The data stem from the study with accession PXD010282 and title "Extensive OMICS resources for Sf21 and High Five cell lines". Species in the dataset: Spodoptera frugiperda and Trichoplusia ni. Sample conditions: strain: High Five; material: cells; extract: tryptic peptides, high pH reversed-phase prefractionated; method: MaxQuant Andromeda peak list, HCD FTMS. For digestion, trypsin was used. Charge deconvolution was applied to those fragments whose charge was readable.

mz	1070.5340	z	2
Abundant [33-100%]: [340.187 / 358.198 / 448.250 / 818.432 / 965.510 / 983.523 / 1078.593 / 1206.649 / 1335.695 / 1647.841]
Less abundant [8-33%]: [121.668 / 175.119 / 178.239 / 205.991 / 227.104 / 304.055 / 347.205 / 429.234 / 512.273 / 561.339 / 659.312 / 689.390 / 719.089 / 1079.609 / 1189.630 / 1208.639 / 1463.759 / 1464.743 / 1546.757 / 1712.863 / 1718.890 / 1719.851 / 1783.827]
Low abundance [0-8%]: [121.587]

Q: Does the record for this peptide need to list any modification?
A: Yes. Present: acetylation on the N-terminus and oxidation on M6.

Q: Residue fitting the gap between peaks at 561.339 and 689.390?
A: Between the peaks lies a gap of 128.051, matching glutamine (Q), for which the residue mass is 128.059.

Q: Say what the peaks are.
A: 175.12 (y1) | 227.10 (b2-H2O) | 340.19 (b3-H2O) | 347.21 (y3) | 358.20 (b3) | 429.23 (b4) | 448.25 (y4) | 512.27 (b5-H2O) | 561.34 (y5) | 659.31 (b6-H2O) | 689.39 (y6) | 818.43 (y7) | 965.51 (y8) | 1078.59 (y9) | 1189.63 (y10-NH3) | 1206.65 (y10) | 1335.70 (y11) | 1463.76 (y12) | 1647.84 (y14-CH4SO)

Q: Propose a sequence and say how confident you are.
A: [Acetyl]-TTIATM[Oxidation]QEQLFEQLTTAR
Match confidence: almost certain

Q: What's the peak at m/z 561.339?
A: That's y5 at m/z 561.339, in other words the last 5 residues (LTTAR), charge 1+.

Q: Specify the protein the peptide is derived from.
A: Synembryn-A isoform X1 (LOC113508191, A0A7E5X3J2, Trichoplusia ni), residues 2 to 19.

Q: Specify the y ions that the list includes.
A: y1, y3, y4, y5, y6, y7, y8, y9, y10, y11 and y12.